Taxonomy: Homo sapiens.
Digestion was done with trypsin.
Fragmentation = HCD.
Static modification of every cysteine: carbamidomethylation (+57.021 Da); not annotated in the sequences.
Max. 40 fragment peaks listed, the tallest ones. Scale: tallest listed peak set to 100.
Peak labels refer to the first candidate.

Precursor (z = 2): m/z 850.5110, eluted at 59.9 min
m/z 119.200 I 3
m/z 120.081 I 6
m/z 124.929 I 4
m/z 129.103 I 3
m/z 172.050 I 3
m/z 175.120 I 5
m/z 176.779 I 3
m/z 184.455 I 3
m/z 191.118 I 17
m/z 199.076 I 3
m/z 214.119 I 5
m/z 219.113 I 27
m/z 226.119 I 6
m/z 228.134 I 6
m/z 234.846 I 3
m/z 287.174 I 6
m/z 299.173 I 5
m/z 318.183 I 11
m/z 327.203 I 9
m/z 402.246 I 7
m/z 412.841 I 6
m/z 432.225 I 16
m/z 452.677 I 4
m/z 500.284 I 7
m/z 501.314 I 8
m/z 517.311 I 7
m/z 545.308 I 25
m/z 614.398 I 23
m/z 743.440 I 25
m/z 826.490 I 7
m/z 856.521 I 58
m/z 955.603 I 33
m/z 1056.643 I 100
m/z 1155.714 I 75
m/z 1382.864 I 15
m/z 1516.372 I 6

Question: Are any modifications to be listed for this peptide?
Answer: Negative.

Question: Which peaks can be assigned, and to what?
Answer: 175.12 (y1 +R), 402.25 (y3 +NL), 501.31 (y4 +V), 614.40 (y5 +I), 743.44 (y6 +E), 856.52 (y7 +L), 955.60 (y8 +V), 1056.64 (y9 +T), 1155.71 (y10 +V), 219.11 (b2 +AF), 318.18 (b3 +V), 432.23 (b4 +N), 545.31 (b5 +L), 826.49 (b8-H2O), 191.12 (a2), 517.31 (a5), 214.12 (int(VN)), 228.13 (int(NL)), 327.20 (int(VNL)), 120.08 (imm(F))

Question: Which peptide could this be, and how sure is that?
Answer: AFVNLVTVLEIVNLR [99%]